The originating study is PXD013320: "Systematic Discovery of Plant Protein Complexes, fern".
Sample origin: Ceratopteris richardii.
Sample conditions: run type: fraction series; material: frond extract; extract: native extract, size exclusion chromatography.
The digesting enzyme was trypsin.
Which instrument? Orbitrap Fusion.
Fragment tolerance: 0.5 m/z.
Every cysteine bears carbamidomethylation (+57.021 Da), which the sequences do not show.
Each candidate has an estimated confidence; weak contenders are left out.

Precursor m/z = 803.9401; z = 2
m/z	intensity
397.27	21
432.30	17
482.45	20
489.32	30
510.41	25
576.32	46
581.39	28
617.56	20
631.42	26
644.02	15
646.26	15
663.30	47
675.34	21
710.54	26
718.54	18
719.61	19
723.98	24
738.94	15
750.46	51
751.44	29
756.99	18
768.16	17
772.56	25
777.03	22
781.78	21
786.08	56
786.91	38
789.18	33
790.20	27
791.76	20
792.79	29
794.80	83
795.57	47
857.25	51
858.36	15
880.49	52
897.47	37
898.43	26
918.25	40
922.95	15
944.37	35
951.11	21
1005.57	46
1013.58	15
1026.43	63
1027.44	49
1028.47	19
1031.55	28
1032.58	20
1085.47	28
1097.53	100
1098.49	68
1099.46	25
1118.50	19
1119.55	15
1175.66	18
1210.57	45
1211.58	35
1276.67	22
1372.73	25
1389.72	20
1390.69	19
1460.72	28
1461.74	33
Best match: GLLLLAEM[+15.9949]SSSGTLAK (confidence 99%)
Modifications: oxidation on M8; Elemental formula: C69H123N17O24S; Precursor error: +0.6 ppm; Intensity explained: 55%; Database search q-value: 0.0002; Source protein: Uridine 5'-monophosphate synthase (KP509_27G060200, A0A8T2RIA9); Species: Ceratopteris richardii; Order not shown by the fragments: G1-L4
Assigned peaks:
m/z 397.27: b4
m/z 432.30: y4
m/z 489.32: y5
m/z 510.41: b5
m/z 576.32: y6
m/z 581.39: b6
m/z 646.26: y7-17
m/z 663.30: y7
m/z 710.54: b7
m/z 750.46: y8
m/z 751.44: y8 isotope
m/z 794.80: parent-18(2+)
m/z 897.47: y9
m/z 898.43: y9 isotope
m/z 944.37: b9
m/z 1013.58: b10-18
m/z 1026.43: y10
m/z 1027.44: y10 isotope
m/z 1031.55: b10
m/z 1032.58: b10 isotope
m/z 1097.53: y11
m/z 1098.49: y11 isotope
m/z 1118.50: b11
m/z 1119.55: b11 isotope
m/z 1175.66: b12
m/z 1210.57: y12
m/z 1211.58: y12 isotope
m/z 1276.67: b13
m/z 1389.72: b14
m/z 1390.69: b14 isotope
m/z 1460.72: b15